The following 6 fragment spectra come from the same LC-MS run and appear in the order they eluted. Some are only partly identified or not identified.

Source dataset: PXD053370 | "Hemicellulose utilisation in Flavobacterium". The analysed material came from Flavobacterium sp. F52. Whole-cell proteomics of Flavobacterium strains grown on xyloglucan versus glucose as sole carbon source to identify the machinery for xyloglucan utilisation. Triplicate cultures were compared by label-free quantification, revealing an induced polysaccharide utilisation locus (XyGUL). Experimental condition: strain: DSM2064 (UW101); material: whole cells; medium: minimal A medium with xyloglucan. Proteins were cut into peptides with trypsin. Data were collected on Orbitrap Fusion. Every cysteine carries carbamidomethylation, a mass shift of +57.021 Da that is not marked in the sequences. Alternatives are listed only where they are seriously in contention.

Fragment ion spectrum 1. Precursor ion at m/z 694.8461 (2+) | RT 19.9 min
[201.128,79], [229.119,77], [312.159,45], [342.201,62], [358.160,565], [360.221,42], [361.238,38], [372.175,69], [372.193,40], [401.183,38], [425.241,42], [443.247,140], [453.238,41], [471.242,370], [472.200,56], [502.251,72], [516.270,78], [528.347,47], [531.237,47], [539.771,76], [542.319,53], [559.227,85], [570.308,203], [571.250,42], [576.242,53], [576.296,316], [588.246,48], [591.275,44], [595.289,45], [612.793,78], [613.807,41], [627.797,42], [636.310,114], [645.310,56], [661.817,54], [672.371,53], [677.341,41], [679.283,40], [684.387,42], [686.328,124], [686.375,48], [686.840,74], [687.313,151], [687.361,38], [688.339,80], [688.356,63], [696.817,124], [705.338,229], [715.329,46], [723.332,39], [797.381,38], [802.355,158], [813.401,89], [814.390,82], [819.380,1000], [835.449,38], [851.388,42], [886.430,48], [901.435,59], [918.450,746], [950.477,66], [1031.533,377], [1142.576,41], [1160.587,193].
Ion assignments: y3 +VNK (360.221), y5 +TD (576.296), y6 +E (705.338), y7 +N (819.380), y8 +V (918.450), y9 +L (1031.533), y9²⁺ (516.270), y11²⁺ +EE (645.310), b2 +VE (229.119), b3 +E (358.160), b4 +L (471.242), b5 +V (570.308), b7 +NE (813.401), y7-NH3 (802.355), y11-H2O²⁺ (636.310), b4-H2O (453.238), a4 (443.247), a5 (542.319), p-NH3²⁺ (686.328), internal-ELV (342.201), internal-EEL (372.175)
Proposed sequence: VEELVNETDVNK (near certain, 99%)
Theoretical neutral mass: 1387.6831 Da
Observed mass: 1387.678 Da

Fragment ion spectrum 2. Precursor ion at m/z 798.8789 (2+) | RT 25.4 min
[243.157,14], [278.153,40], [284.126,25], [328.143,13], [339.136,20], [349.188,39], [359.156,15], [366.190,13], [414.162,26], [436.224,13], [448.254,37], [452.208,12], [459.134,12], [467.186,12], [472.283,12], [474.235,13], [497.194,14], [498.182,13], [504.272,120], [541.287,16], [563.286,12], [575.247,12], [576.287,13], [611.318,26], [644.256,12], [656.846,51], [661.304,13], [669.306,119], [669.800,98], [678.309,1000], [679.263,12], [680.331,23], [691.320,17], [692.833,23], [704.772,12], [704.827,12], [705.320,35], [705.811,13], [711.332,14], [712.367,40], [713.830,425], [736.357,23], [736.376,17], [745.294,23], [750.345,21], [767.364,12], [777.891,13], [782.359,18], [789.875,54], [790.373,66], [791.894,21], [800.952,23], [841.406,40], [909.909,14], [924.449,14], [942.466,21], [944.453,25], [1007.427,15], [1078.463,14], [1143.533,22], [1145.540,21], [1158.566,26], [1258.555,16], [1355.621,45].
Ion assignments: y2 +MK (278.153), y3 +A (349.188), y4 +V (448.254), y5 +Y (611.318), y6 +T (712.367), y7 +E (841.406), y8 +T (942.466), y10 +SN (1143.533), y11 +D (1258.555), y12 +P (1355.621), y12²⁺ (678.309), y13²⁺ +A (713.830), y8-H2O (924.449), y12-H2O²⁺ (669.306), y12-NH3²⁺ (669.800), y13-H2O²⁺ (704.827), y13-NH3²⁺ (705.320), b5-H2O (436.224), p-H2O²⁺ (789.875), p-NH3²⁺ (790.373), internal-APD (284.126), internal-PDSN (414.162)
Proposed sequence: GIAPDSNTETYVAMK (near certain, 99%)
Theoretical neutral mass: 1595.7501 Da
From protein: Glucose-6-phosphate 1-dehydrogenase (zwf, A0ABY0LQ98)
Position in protein: 315-329
Observed mass: 1595.743 Da

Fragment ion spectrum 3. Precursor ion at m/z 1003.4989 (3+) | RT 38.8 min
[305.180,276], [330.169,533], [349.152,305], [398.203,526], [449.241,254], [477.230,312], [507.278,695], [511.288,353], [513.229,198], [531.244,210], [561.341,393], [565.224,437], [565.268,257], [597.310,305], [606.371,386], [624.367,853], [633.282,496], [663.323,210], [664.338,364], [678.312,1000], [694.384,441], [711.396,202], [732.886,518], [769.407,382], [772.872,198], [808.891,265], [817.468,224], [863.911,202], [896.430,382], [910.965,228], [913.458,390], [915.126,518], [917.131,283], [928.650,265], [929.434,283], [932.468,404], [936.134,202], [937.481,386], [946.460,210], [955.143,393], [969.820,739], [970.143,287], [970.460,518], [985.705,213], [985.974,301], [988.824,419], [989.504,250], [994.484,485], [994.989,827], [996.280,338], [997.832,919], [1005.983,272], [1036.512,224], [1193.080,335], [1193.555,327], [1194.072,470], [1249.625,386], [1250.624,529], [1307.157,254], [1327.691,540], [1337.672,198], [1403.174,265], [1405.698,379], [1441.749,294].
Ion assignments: y5 (561.341), y13²⁺ (772.872), y16²⁺ +PLA (913.458), y21²⁺ (1193.080), y22²⁺ +I (1249.625), y25²⁺ +AQL (1405.698), y26³⁺ +P (969.820), b4 (398.203), b5 +L (511.288), b6 +I (624.367), b7 +S (711.396), b14²⁺ (732.886), b24²⁺ (1337.672), b25²⁺ +M (1403.174), y6-NH3²⁺ (330.169), b6-H2O (606.371), b7-NH3 (694.384), p-NH3³⁺ (997.832)
Proposed sequence: TPAQLISDNDKPLAYGYVDDRDILMGK (very likely, 90%)
Theoretical neutral mass: 3007.4961 Da
From protein: Gliding motility protein GldO (BB050_00766, A0A1G5KDD9)
Position in protein: 38-64
Observed mass: 3007.475 Da
Another precursor seems to contribute: ITDFSNPANIYYVTTASK, 2+, precursor 1003.00. Ions: y3 (305.180), b4 (477.230), y5 (507.278), b6 (678.312), y7 (769.407), y8 (932.468), y12 (1327.691)

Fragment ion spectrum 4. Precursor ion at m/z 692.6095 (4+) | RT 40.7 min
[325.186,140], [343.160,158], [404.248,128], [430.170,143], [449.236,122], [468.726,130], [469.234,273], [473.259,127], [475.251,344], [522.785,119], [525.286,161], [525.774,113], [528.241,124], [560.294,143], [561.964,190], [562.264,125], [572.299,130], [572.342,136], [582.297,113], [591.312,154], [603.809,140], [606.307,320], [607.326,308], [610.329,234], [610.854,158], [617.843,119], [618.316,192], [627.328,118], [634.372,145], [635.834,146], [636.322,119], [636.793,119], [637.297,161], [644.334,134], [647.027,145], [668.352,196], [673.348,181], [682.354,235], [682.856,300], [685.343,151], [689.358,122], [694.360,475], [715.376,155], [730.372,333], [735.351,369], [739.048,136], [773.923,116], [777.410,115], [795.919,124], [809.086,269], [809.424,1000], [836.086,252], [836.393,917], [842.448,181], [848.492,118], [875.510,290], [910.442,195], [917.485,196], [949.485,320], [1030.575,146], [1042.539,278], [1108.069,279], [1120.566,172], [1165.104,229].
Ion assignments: y3 +EKK (404.248), y5 +SD (606.307), y6 +E (735.351), y7 +T (836.393), y8 +I (949.485), y8²⁺ (475.251), y10²⁺ +GI (560.294), y11²⁺ +S (603.809), y15²⁺ (773.923), y16²⁺ +H (842.448), y16³⁺ (561.964), y20²⁺ (1042.539), y21²⁺ +M (1108.069), y21³⁺ (739.048), y23³⁺ +PL (809.086), b3 +DIN (343.160), y9-H2O²⁺ (522.785), y12-H2O²⁺ (644.334), internal-INP (325.186)
Proposed sequence: DINPLMETGIHGIAVSGIITESDEKK (very likely, 90%)
Theoretical neutral mass: 2766.4110 Da
Observed mass: 2766.409 Da

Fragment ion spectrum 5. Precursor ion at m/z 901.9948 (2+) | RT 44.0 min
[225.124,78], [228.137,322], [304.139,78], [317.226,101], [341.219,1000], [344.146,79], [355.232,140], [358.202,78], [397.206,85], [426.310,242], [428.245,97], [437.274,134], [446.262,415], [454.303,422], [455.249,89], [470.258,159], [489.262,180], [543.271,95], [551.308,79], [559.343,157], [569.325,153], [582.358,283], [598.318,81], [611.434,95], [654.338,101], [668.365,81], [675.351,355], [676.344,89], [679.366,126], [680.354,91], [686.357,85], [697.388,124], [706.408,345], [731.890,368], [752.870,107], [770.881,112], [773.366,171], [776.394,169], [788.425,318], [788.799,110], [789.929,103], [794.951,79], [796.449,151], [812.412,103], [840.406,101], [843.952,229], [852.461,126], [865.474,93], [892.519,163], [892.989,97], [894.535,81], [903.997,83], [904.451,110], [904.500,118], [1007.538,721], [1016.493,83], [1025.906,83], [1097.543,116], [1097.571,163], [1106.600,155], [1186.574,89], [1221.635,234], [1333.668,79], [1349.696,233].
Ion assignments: y4 (446.262), y5 +I (559.343), y6 +F (706.408), y8 +SV (892.519), y9 +D (1007.538), y10 +V (1106.600), y11 +D (1221.635), y12 +Q (1349.696), y12²⁺ (675.351), y13²⁺ +L (731.890), y14²⁺ +I (788.425), y15²⁺ +Q (852.461), b2 +VQ (228.137), b3 +I (341.219), b4 +L (454.303), b5 +Q (582.358), b6 +D (697.388), b7 +V (796.449), b10 +DSV (1097.571), y4-H2O (428.245), y15-NH3²⁺ (843.952), b4-NH3 (437.274), b6-H2O (679.366), b6-NH3 (680.354), a4 (426.310), p-H2O²⁺ (892.989), internal-QIL (355.232), internal-ILQD (470.258)
Proposed sequence: VQILQDVDSVFIEGLK (near certain, 99%)
Theoretical neutral mass: 1801.9826 Da
Observed mass: 1801.975 Da

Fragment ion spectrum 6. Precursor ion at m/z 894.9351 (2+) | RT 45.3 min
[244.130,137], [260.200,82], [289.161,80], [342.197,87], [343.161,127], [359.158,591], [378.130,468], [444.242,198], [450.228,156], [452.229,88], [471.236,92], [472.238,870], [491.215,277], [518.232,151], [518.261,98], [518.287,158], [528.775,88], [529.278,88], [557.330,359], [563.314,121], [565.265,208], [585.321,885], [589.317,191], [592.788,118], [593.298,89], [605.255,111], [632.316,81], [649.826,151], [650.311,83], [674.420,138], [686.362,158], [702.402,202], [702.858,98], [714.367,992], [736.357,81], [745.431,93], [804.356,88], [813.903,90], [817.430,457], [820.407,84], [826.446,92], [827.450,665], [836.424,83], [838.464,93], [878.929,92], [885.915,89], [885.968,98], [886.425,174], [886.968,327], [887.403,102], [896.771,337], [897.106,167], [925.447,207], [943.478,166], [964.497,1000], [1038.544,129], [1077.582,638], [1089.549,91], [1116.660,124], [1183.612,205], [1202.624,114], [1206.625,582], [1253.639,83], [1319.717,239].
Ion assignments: y2 +NR (289.161), y4 +FE (565.265), y7 +FNV (925.447), y8 +L (1038.544), y10 +NT (1253.639), b4-H2O (518.232), p-NH3²⁺ (886.425)
Proposed sequence: YWSVNTLFNVFENR (likely, 75%); else DFDINPFNYVLSTSR at M+1 (long shot, 10%)
The evidence is split between these peptides.
Observed mass: 1787.856 Da